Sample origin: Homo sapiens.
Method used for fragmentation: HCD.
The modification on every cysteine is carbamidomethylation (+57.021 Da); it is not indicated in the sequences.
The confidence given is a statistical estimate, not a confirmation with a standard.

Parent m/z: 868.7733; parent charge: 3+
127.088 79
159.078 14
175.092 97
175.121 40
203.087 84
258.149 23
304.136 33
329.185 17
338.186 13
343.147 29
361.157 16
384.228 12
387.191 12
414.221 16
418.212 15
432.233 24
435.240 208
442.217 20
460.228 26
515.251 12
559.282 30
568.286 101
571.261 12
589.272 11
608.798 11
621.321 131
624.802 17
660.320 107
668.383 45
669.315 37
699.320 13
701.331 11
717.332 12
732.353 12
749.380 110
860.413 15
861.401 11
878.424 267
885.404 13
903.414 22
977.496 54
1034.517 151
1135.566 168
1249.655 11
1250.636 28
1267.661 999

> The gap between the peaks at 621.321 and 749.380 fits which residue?
It works out to 128.059, which fits glutamine (Q) (residue mass 128.059).

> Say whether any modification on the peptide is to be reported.
No, nothing to report.

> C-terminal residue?
Residue: arginine (R).

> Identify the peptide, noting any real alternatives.
MAVAHALTEKSKAMTGVEQWPYR
Chance of being right: 90%
Lower-ranked matches: none

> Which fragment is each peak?
159.08 [int TG], 175.09 [a2], 175.12 [y1], 203.09 [b2], 258.15 [int EK], 304.14 [int AMT], 338.19 [y2], 361.16 [int AMTG], 387.19 [int TGVE], 418.21 [y3-NH3], 432.23 [int KAMT], 435.24 [y3], 559.28 [y9-H2O(2+)], 568.29 [y9(2+)], 621.32 [y4], 624.80 [y10-H2O(2+)], 660.32 [y11-H2O(2+)], 732.35 [y5-NH3], 749.38 [y5], 860.41 [y6-H2O], 861.40 [y6-NH3], 878.42 [y6], 977.50 [y7], 1034.52 [y8], 1135.57 [y9]

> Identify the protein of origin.
T-complex protein 1 subunit gamma (CCT3, P49368), residues 416 to 438.

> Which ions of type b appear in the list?
b2.

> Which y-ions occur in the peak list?
y1, y2, y3, y4, y5, y6, y7, y8 and y9.

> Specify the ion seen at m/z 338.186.
mz=338.186; ion=y2; description=the last 2 residues (YR), charge 1+